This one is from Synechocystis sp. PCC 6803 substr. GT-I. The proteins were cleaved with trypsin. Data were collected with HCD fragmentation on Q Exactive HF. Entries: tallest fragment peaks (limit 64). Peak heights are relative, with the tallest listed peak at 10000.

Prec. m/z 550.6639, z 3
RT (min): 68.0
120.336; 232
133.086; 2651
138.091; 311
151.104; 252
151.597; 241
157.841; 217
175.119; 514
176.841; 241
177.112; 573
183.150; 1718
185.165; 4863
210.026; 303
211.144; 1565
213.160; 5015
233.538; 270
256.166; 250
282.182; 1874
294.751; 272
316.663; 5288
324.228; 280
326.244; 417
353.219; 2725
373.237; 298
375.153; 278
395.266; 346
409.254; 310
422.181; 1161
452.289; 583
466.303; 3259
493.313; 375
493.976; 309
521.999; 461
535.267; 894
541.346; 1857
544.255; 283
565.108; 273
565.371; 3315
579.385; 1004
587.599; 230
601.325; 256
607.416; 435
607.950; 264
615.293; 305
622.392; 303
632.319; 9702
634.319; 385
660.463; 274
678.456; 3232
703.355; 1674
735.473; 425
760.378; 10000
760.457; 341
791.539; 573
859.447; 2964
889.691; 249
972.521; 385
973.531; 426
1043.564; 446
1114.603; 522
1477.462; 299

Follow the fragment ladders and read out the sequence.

Since the precursor at m/z 550.6639 has charge 3+, its neutral mass is 1648.970 Da.

y ladder as read from the C-terminus, with water plus a proton (19.018) as the base:
y1 175.119: +156.101 = R
y3 422.181: +247.062 = a gap, perhaps C(+57.02) + S
y4 535.267: +113.086 = L/I
y5 632.319: +97.052 = P
y6 703.355: +71.036 = A
y7 760.378: +57.023 = G
y8 859.447: +99.069 = V
y9 972.521: +113.074 = L/I
y10 1043.564: +71.043 = A
y11 1114.603: +71.039 = A
From the last y ion to the intact peptide (MH+): 535.37 = a gap, not read here

b ions read from the N-terminal end; the starting point is a proton (1.007):
b2 213.160: +212.153 = a gap, perhaps L/I + V
b3 326.244: +113.084 = L/I
b? 607.416: +281.172 = a gap, not read here
b? 678.456: +71.040 = A
b? 791.539: +113.083 = L/I

From b 326.244, y 1114.603 and the neutral mass: 210.14 = a gap, perhaps L/I + P

Combined: [gap 212.153]L[gap 210.14]AALVGAPL[gap 247.062]R. These steps give only the mass of each gap. Read L as L or I.

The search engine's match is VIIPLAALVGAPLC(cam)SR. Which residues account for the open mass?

- VI: calculated 212.152, observed 212.153
- PL: calculated 210.137, observed 210.14
- C(cam)S: calculated 247.063, observed 247.062
Total: 1648.970 Da calculated, 1648.970 Da from the precursor.

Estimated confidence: 99%
Annotation: y7 at 760.378 | y5 at 632.319 | y5++ at 316.663 | b2 at 213.160 | a2 at 185.165 | internal PLAALV at 565.371 | internal PLAAL at 466.303 | b7 at 678.456 | y8 at 859.447 | internal PLAA at 353.219 | internal PLA at 282.182 | internal IP-CO at 183.150 | y6 at 703.355 | internal IP at 211.144 | y3 at 422.181 | y4 at 535.267 | b8 at 791.539 | y11 at 1114.603 | y1 at 175.119 | y10 at 1043.564 | b6 at 607.416 | y9 iso1 at 973.531 | b3 at 326.244 | y9 at 972.521 | internal IPLA at 395.266 | y5-NH3 at 615.293 | internal IIP at 324.228 | internal LAA at 256.166